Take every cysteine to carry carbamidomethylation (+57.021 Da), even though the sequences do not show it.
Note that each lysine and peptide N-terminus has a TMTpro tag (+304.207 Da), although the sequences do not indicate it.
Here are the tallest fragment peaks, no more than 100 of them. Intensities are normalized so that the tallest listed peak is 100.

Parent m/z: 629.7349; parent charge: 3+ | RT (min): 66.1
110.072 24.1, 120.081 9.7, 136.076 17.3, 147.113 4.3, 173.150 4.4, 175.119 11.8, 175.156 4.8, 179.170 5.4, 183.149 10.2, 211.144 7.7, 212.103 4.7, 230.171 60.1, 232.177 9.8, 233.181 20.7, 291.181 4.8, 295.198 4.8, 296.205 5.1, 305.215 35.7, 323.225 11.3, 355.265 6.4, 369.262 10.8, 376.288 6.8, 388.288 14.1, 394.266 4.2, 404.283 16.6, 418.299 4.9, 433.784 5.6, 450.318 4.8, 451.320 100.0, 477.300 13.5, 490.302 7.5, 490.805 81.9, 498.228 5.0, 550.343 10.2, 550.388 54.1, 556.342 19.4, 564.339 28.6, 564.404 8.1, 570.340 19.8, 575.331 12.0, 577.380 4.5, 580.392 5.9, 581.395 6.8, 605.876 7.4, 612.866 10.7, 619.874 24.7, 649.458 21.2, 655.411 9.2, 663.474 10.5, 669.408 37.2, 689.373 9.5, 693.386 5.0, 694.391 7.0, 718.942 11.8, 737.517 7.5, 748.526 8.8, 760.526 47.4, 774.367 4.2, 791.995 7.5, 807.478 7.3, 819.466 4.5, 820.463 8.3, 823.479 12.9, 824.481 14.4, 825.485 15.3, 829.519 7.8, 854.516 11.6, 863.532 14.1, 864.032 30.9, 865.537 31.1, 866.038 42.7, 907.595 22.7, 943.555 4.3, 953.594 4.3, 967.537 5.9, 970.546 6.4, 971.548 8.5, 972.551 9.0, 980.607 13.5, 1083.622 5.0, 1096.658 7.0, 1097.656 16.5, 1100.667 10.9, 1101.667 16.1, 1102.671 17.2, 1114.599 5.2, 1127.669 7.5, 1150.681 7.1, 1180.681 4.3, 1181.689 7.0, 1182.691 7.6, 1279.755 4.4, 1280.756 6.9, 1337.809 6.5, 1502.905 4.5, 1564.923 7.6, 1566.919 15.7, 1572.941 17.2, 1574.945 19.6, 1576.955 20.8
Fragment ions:
- tag ion, 305.215
- b1^2, 369.262
- b2^2, 433.784
- y1, 451.320
- b3^2, 477.300
- y2, 550.388
- b4^2, 570.340
- b5^2, 619.874
- y3, 649.458
- b6^2, 669.408
- b7^2, 718.942
- b1, 737.517
- y4, 748.526
- b3, 953.594
- y7, 1150.681
- b6, 1337.809
Call: KESWVVVK
How sure: 95%
Next best: -
Mods: only the fixed ones; Chemical formula: C70[13C]21H150N14[15N]6O21; Bond coverage: 7 of 7; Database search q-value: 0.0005; Source protein: RUS family member 1 (RUSF1, Q96GQ5); Protein positions: 414-421; Precursor neutral mass: 1886.183 Da; Stretches of unproven order: none
Probable co-eluting peptide: KQDFPLVK (3+, m/z 629.73): y3 663.474, y4 760.526, y5 907.595, b3 980.607, b4 1127.669

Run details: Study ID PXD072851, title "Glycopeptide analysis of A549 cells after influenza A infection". Recorded for this sample: organism: Homo sapiens; influenza A virus; strain: A549; material: cells; fraction: F13. Digested with trypsin. The technique used to fragment the peptides was HCD.